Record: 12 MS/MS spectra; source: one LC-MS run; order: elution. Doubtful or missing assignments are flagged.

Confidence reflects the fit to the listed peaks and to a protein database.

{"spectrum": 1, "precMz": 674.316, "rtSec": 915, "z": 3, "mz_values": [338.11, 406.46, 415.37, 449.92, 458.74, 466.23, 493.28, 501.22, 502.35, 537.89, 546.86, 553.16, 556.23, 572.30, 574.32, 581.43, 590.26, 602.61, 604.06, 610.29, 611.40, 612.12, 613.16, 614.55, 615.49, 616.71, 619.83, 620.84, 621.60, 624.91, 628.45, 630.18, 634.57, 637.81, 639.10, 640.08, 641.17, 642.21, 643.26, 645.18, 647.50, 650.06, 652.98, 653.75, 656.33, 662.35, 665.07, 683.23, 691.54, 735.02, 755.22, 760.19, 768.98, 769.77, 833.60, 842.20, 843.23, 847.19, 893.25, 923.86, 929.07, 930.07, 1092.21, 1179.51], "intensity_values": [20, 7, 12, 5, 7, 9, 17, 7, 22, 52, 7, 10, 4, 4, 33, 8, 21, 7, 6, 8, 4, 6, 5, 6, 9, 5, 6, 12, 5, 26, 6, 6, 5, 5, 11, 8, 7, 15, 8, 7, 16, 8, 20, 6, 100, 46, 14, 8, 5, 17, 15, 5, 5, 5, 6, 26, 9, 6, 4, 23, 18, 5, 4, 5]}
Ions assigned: 338.11 = y2 +YR | 466.23 = y3 +Q | 553.16 = y4 +S | 755.22 = y6 +DS | 501.22 = b3 +[+229.1629]-AAE | 847.19 = b7 | 546.86 = b10^2 +SSA | 1179.51 = b11 +S | 590.26 = b11^2 | 735.02 = b14^2 +SDS | 923.86 = b17^2 +SQY | 502.35 = b9-18^2 | 537.89 = b10-18^2 | 581.43 = b11-18^2 | 624.91 = b12-18^2 | 574.32 = a4 | 842.20 = y7 or b16^2
Rank 1: [+229.1629]-AAETASSSSASSDSSQYR (good)
Modified residues: a TMT 6/10/11-plex tag on the N-terminus
Explained intensity: 38%
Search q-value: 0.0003
Protein match: Phospholipid phosphatase-related protein type 3 (PLPPR3, Q6T4P5)
Neutral mass: 2019.926 Da

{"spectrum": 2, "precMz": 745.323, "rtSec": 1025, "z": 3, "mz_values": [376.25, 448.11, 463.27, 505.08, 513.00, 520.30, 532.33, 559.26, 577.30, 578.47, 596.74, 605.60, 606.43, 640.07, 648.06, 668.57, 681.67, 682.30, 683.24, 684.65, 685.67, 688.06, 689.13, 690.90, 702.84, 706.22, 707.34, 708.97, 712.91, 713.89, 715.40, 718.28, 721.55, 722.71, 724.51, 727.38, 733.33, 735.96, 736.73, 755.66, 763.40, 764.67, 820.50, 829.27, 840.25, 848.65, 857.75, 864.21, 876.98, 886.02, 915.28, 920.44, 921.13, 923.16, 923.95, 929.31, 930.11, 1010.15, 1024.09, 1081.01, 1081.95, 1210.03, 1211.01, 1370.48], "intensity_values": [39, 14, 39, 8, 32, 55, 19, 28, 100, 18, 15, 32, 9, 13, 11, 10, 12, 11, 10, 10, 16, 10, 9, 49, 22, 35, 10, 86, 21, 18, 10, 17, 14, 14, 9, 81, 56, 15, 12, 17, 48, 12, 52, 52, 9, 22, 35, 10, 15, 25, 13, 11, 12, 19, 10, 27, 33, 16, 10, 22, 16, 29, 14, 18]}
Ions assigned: 376.25 = y1 +K[+229.1629] | 463.27 = y2 +S | 520.30 = y3 +G | 577.30 = y4 +G | 763.40 = y6 +GE | 513.00 = y8^2 +C[+57.0215]T | 706.22 = b4 | 605.60 = b9^2 | 1370.48 = b10 +C[+57.0215] | 685.67 = b10^2 | 829.27 = b13^2 +TGE | 857.75 = b14^2 +G | 930.11 = b16^2 +GS | 559.26 = y4-18 | 532.33 = b8-18^2 | 596.74 = b9-18^2 | 820.50 = b13-18^2 | 727.38 = b11-18^2 or y12-18^2 | 764.67 = b12^2 or y13^2 | 578.47 = y4 M+1 | 707.34 = b4 M+1
Rank 1: [+229.1629]-DC[+57.0215]SNGC[+57.0215]SAEC[+57.0215]TGEGGSK[+229.1629] (firm)
Modified residues: a TMT 6/10/11-plex tag on the N-terminus, carbamidomethylation on C2, carbamidomethylation on C6, carbamidomethylation on C10 and a TMT 6/10/11-plex tag on K17
Explained intensity: 50%
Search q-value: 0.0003
Protein match: Branched-chain-amino-acid aminotransferase, cytosolic (BCAT1, P54687)
Neutral mass: 2232.947 Da

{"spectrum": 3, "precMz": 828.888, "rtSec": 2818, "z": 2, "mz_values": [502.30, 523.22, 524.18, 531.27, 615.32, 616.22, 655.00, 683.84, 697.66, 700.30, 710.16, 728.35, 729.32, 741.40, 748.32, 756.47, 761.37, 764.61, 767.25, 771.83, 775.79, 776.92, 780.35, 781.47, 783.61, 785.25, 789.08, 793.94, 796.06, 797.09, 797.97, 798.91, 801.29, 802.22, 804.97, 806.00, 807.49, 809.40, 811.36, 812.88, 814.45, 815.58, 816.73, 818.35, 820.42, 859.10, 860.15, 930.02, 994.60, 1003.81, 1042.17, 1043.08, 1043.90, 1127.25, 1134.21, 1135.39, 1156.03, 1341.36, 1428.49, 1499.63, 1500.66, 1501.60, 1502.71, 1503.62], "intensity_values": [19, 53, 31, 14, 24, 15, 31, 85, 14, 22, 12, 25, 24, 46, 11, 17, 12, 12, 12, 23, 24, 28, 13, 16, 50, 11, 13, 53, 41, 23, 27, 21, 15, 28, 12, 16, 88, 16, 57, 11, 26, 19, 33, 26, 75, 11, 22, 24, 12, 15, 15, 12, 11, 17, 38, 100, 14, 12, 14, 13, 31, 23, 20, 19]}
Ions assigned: 523.22 = y4 | 1042.17 = y8 | 502.30 = b3 +[+229.1629]-SGQ | 615.32 = b4 +L | 728.35 = b5 +L | 700.30 = a5 | 1043.08 = y8 M+1
Rank 1: [+229.1629]-SGQLLMC[+57.0215]DTC[+57.0215]SR (good)
Modified residues: a TMT 6/10/11-plex tag on the N-terminus, carbamidomethylation on C7 and carbamidomethylation on C10
Explained intensity: 10%
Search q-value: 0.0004
Protein match: PHD finger protein 21A (PHF21A, Q96BD5)
Neutral mass: 1655.761 Da

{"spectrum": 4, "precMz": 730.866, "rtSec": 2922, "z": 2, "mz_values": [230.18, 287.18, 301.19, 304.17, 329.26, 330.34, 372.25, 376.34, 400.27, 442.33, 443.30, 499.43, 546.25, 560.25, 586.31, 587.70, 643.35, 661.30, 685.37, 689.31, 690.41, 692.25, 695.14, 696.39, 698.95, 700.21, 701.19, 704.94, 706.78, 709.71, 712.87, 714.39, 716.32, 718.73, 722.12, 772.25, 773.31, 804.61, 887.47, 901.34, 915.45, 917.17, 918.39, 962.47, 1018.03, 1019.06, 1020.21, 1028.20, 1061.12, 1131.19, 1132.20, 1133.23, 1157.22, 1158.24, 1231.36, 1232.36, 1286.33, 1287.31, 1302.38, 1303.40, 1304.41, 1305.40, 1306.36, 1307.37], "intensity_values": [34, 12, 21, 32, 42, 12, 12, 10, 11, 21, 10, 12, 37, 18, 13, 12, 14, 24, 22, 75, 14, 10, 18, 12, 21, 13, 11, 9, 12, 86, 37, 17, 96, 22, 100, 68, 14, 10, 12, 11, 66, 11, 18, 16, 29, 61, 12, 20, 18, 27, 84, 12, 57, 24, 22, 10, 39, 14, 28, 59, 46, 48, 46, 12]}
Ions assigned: 304.17 = y2 +ER | 546.25 = y4 +LE | 772.25 = y6 +PE | 901.34 = y7 +E | 587.70 = y9^2 +IC[+57.0215] | 287.18 = b1 +[+229.1629]-G | 400.27 = b2 +I | 560.25 = b3 +C[+57.0215] | 689.31 = b4 +E | 915.45 = b6 +PE | 372.25 = a2 | 661.30 = a4 | 722.12 = prec-18^2 | 690.41 = b4 M+1 | 773.31 = y6 M+1
Rank 1: [+229.1629]-GIC[+57.0215]EPELEER (firm)
Modified residues: a TMT 6/10/11-plex tag on the N-terminus and carbamidomethylation on C3
Explained intensity: 28%
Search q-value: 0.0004
Protein match: NEDD4-binding protein 1 (N4BP1, O75113)
Neutral mass: 1459.717 Da

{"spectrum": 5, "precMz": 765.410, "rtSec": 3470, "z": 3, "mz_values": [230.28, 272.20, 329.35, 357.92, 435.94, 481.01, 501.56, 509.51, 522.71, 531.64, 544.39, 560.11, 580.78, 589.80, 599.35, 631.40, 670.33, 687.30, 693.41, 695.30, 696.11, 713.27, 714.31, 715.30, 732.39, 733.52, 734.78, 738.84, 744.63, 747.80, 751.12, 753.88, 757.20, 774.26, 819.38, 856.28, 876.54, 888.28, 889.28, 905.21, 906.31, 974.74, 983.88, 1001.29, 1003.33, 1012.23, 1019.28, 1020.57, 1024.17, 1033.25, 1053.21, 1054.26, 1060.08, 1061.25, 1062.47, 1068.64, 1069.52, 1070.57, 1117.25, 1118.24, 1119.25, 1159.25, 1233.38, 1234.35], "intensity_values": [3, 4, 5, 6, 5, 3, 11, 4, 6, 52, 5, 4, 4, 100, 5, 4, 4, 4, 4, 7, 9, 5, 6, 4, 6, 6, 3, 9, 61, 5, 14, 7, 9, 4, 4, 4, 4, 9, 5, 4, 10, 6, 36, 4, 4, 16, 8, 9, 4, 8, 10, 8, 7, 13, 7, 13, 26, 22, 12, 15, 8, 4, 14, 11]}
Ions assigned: 687.30 = y6 | 774.26 = y7 +S | 1061.25 = y10 +TSV | 531.64 = y10^2 | 738.84 = y14^2 | 983.88 = y19^2 | 819.38 = b6 | 906.31 = b7 +S | 1019.28 = b8 +L | 1118.24 = b9 +V | 1233.38 = b10 +D | 1012.23 = b18^2 | 757.20 = y7-17 | 856.28 = y8-17 | 888.28 = b7-18 | 1001.29 = b8-18 | 1119.25 = b9 M+1 | 1234.35 = b10 M+1
Rank 1: [+229.1629]-VSQSTSSLVDTSVSATSRPR (firm)
Modified residues: a TMT 6/10/11-plex tag on the N-terminus
Explained intensity: 34%
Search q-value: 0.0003
Protein match: Patatin-like phospholipase domain-containing protein 6 (PNPLA6, Q8IY17)
Neutral mass: 2293.208 Da

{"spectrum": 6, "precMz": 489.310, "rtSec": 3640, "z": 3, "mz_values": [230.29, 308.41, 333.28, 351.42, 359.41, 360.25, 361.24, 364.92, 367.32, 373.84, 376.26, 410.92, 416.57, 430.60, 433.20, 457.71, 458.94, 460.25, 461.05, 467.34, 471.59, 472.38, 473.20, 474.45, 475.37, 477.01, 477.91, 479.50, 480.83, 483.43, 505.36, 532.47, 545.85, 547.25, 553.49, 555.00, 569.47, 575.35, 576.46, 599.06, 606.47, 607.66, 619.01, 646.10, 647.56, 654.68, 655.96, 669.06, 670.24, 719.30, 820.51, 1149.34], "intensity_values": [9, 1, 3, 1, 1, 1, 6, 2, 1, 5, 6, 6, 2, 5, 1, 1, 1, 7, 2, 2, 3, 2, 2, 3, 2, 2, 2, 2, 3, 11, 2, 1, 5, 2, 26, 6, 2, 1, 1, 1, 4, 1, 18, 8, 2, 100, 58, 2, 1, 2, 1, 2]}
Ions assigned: 376.26 = y1 +K[+229.1629] | 410.92 = y3^2 +SK[+229.1629] | 483.43 = prec-18^3
Rank 1: [+229.1629]-ESISSK[+229.1629]K[+229.1629] (speculative) or [+229.1629]-ETSSVK[+229.1629]K[+229.1629] (speculative)
Different peptides fit this precursor.
Neutral mass: 1464.908 Da

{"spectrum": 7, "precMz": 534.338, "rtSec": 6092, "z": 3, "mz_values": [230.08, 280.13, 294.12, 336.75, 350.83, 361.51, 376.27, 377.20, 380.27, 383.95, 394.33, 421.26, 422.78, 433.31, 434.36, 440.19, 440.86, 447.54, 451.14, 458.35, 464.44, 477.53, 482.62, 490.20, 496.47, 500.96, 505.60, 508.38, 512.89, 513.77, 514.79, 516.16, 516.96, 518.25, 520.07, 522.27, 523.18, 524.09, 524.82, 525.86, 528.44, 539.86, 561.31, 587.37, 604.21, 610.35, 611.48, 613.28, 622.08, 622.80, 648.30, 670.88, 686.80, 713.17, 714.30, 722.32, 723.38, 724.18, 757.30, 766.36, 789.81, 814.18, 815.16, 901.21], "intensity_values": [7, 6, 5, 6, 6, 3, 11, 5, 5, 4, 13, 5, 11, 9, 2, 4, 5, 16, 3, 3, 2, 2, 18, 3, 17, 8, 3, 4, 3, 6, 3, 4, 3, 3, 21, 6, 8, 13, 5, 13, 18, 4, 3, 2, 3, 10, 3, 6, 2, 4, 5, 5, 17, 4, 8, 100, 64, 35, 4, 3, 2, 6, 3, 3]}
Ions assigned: 376.27 = y1 +K[+229.1629] | 422.78 = y5^2 or b4^2 | 686.80 = b2 or y3 | 528.44 = prec-18^3
Rank 1: [+229.1629]-K[+229.1629]VASAYFK[+229.1629] (good)
Modified residues: a TMT 6/10/11-plex tag on the N-terminus, a TMT 6/10/11-plex tag on K1 and a TMT 6/10/11-plex tag on K8
Explained intensity: 10%
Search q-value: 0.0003
Protein match: Solute carrier family 13 member 1 (SLC13A1, Q9BZW2)
Neutral mass: 1599.992 Da

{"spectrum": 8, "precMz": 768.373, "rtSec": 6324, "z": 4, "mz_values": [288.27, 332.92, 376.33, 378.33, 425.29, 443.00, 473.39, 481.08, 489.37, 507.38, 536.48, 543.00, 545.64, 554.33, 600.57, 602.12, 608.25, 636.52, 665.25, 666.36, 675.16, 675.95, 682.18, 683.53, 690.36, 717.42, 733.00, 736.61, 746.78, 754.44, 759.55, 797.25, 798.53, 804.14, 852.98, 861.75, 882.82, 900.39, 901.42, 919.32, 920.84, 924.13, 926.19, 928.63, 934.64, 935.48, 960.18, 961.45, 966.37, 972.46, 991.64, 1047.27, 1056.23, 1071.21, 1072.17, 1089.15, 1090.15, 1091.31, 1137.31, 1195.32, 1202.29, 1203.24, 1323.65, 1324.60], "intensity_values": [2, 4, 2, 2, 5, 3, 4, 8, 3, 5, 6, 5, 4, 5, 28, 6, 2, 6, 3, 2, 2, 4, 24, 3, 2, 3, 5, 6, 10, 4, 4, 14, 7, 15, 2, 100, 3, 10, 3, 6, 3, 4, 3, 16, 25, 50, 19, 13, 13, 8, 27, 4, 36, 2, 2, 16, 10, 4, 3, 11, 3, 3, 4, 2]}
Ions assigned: 682.18 = y5 | 797.25 = y6 +D | 960.18 = y7 +Y | 1089.15 = y8 +E | 1202.29 = y9 +L | 675.16 = y10^2 +F | 600.57 = b7^2 | 746.78 = b9^2 +YE | 804.14 = b10^2 +D | 861.75 = b11^2 +D | 934.64 = b12^2 +F | 991.64 = b13^2 +L | 1056.23 = b14^2 +E | 1137.31 = b15^2 +Y | 1195.32 = b16^2 +D | 1323.65 = b18^2 +QE | 928.63 = b19^3 +H | 966.37 = b20^3 +I | 665.25 = y5-17 | 1071.21 = y8-18 | 1090.15 = y8 M+1 | 1203.24 = y9 M+1
Rank 1: [+229.1629]-APK[+229.1629]EEADYEDDFLEYDQEHIR (firm)
Modified residues: a TMT 6/10/11-plex tag on the N-terminus and a TMT 6/10/11-plex tag on K3
Explained intensity: 63%
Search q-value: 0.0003
Protein match: Endoribonuclease Dicer (DICER1, Q9UPY3)
Neutral mass: 3069.463 Da

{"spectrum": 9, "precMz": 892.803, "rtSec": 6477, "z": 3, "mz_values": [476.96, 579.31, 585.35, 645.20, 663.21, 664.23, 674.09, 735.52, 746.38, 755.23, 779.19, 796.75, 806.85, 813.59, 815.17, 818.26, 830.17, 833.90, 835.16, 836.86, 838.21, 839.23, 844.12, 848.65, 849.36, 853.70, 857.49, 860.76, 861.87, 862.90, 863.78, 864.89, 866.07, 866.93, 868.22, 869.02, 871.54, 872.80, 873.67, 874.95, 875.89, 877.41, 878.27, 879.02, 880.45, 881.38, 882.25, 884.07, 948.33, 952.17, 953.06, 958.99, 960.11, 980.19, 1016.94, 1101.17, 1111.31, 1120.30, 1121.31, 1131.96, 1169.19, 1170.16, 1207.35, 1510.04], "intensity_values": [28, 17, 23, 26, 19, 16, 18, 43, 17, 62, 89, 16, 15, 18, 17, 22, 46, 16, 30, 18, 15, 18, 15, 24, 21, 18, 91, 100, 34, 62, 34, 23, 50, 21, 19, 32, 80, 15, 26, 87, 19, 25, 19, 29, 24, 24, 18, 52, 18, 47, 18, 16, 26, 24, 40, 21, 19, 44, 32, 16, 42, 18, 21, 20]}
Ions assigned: 645.20 = y5 | 952.17 = y8 +PPL | 1120.30 = y10 +PA | 1207.35 = y11 +S | 579.31 = b10^2 | 735.52 = b13^2 +PSQ | 779.19 = b14^2 +S | 862.90 = b16^2 +PA | 960.11 = b18^2 +PP | 1016.94 = b19^2 +L | 838.21 = y7-17 | 818.26 = b15-18^2 | 953.06 = y8 M+1 | 1121.31 = y10 M+1
Rank 1: [+229.1629]-RGSFPLAAAGPSQSPAPPLPEEDR (good)
Modified residues: a TMT 6/10/11-plex tag on the N-terminus
Explained intensity: 25%
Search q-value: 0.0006
Protein match: Polyisoprenoid diphosphate/phosphate phosphohydrolase PLPP6 (PLPP6, Q8IY26)
Neutral mass: 2675.387 Da

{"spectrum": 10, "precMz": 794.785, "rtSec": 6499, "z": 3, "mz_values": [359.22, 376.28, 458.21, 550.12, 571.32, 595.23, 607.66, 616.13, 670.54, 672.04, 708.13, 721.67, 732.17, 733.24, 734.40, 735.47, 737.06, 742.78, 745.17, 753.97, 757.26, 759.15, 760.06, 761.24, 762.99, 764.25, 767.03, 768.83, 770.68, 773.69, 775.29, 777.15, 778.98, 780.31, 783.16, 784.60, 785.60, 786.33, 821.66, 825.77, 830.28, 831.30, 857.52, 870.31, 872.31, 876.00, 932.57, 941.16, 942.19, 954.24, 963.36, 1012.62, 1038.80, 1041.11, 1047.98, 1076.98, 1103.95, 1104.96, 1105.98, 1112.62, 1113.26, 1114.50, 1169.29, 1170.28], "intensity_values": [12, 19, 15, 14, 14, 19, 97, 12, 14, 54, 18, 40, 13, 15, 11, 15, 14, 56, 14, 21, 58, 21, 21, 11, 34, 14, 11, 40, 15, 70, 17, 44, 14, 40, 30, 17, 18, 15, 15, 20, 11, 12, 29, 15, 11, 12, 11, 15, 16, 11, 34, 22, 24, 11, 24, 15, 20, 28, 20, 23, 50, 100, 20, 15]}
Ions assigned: 733.24 = y6 | 870.31 = y7 +H | 821.66 = y12^2 | 963.36 = y15^2 +IVA | 1012.62 = y16^2 +V | 359.22 = b1 +[+229.1629]-E | 458.21 = b2 +V | 571.32 = b3 +I | 670.54 = b4 +V | 550.12 = b6^2 +AK[+229.1629] | 607.66 = b7^2 +D | 672.04 = b8^2 +E | 721.67 = b9^2 +V | 757.26 = b10^2 +A | 825.77 = b11^2 +H | 876.00 = b12^2 +T | 932.57 = b13^2 +L | 1047.98 = b15^2 +TE | 1104.96 = b16^2 +N
Rank 1: [+229.1629]-EVIVAK[+229.1629]DEVAHTLTENR (firm)
Modified residues: a TMT 6/10/11-plex tag on the N-terminus and a TMT 6/10/11-plex tag on K6
Explained intensity: 33%
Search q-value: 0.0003
Protein match: RAC-alpha serine/threonine-protein kinase (AKT1, P31749)
Neutral mass: 2381.333 Da

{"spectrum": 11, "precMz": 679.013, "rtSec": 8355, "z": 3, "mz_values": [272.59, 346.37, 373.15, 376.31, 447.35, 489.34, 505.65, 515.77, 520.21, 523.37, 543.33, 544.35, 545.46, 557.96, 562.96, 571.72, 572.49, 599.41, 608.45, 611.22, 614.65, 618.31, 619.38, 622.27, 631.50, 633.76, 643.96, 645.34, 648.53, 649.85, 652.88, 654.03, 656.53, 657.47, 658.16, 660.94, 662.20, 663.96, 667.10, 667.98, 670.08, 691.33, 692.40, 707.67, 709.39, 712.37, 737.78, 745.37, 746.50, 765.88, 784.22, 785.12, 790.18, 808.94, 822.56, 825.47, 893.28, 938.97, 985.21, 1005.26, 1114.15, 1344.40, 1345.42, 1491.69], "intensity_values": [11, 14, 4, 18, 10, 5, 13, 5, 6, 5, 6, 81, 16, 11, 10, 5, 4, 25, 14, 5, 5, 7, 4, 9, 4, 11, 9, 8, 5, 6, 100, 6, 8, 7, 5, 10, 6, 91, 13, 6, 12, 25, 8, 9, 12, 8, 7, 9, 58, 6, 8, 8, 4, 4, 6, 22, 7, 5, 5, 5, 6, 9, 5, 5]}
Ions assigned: 376.31 = y1 +K[+229.1629] | 447.35 = y2 +A | 544.35 = y3 +P | 272.59 = y3^2 | 691.33 = y4 +F | 346.37 = y4^2 | 712.37 = b4 | 825.47 = b5 +I | 557.96 = b7^2 +C[+57.0215]E | 608.45 = b8^2 +T | 1491.69 = b10 +EF | 746.50 = b10^2 | 599.41 = b8-18^2 | 663.96 = b9-18^2 | 545.46 = y3 M+1 | 692.40 = y4 M+1
Rank 1: [+229.1629]-DFGYIC[+57.0215]ETEFPAK[+229.1629] (firm)
Modified residues: a TMT 6/10/11-plex tag on the N-terminus, carbamidomethylation on C6 and a TMT 6/10/11-plex tag on K13
Explained intensity: 49%
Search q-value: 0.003
Protein match: Transcription factor AP-2-beta (TFAP2B, Q92481)
Neutral mass: 2034.017 Da

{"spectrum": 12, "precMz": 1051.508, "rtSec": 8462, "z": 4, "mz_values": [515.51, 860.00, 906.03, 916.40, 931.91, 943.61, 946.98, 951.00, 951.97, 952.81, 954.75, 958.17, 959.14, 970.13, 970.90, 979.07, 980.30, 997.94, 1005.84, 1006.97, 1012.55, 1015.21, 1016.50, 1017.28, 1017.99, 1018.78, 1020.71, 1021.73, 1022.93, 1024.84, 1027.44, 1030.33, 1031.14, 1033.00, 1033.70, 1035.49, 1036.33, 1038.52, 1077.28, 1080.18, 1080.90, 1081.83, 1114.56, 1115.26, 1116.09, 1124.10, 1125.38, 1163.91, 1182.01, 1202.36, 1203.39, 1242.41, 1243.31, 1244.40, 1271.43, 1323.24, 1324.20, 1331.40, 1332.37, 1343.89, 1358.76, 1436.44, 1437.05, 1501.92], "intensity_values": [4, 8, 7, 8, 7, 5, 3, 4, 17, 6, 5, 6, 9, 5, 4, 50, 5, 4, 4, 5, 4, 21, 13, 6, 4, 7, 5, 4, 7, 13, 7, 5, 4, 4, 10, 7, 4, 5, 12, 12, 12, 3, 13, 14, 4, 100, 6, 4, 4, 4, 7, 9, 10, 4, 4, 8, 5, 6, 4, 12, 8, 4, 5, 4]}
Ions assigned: 515.51 = y4 | 979.07 = y18^2 | 1243.31 = y23^2 | 860.00 = b10^2 | 916.40 = b11^2 +L | 951.97 = b12^2 +A | 1016.50 = b13^2 +Q | 1080.90 = b14^2 +E | 1124.10 = b15^2 +S | 1323.24 = b19^2 | 1358.76 = b20^2 +A | 1115.26 = y28^3 or b15-18^2
Rank 1: [+229.1629]-WEDTVEK[+229.1629]DQELAQESPPGM[+15.9949]AGVENEDEAELNLR (good)
Modified residues: a TMT 6/10/11-plex tag on the N-terminus, a TMT 6/10/11-plex tag on K7 and oxidation on M19
Explained intensity: 44%
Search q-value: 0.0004
Protein match: Nestin (NES, P48681)
Neutral mass: 4202.003 Da

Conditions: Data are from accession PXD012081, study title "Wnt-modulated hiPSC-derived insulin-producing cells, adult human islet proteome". Taxon: Homo sapiens. Sample details: run type: fraction series; material: hiPSC-derived pancreatic endocrine cells and adult pancreatic islets (mixed in TMT pool); extract: basic pH reversed-phase peptide fraction. Protease: trypsin. Fragmentation by CID; spectra measured on Orbitrap Fusion. Fragment tolerance: 0.5 m/z.